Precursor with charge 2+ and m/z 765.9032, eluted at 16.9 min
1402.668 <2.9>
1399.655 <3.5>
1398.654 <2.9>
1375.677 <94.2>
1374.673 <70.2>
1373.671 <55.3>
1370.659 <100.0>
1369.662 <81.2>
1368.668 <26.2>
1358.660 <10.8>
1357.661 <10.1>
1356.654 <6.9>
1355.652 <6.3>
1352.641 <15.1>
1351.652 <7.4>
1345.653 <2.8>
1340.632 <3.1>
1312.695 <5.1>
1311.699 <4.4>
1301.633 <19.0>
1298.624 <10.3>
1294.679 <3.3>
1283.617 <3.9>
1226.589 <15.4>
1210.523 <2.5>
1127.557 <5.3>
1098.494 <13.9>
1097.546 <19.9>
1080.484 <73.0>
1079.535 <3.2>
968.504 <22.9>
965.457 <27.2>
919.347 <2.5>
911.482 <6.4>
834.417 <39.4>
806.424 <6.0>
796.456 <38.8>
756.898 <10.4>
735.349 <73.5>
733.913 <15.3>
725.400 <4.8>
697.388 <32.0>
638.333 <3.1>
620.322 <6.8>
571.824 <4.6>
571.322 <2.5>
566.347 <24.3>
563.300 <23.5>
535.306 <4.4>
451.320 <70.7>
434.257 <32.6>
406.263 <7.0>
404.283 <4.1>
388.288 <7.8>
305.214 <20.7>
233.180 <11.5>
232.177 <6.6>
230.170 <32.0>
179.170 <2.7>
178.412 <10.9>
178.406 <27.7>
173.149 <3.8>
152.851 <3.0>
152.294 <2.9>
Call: (+304.21)-EEGDVMDK(+304.21) - 0.99
Mods: a TMTpro tag on the N-terminus and a TMTpro tag on K8 | Share of listed intensity explained: 43% | Cleavages seen: 7 of 7 | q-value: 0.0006 | From protein: Pumilio homolog 1 (PUM1, Q14671) | Taxon: Homo sapiens
Interpreted peaks: y1 (451.320), y2 (566.347), y3 (697.388), y4 (796.456), y5 (911.482), y6 (968.504), y7 (1097.546), b1 (434.257), b2 (563.300), b3 (620.322), b4 (735.349), b5 (834.417), b6 (965.457), b7 (1080.484), y7-H2O (1079.535), a1 (406.263), a2 (535.306), a5 (806.424), parent-H2O²⁺ (756.898), tag ion (305.214)

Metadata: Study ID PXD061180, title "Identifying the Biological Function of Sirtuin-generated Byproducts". The sample was sourced from Homo sapiens. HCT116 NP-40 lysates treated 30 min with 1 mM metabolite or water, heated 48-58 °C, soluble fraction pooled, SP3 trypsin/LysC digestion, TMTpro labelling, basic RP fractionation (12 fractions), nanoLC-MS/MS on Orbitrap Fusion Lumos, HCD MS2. Sample details: strain: HCT116; material: cell lysate; extract: soluble fraction after 48-58 °C heat gradient; multiplexed treatments: water control, O-acetyl-ADP-ribose, ADP-ribose, nicotinamide, NAD, AMP (1 mM each). Digestion: trypsin. The mass spectrometer used was Orbitrap Fusion Lumos, with HCD as the fragmentation method.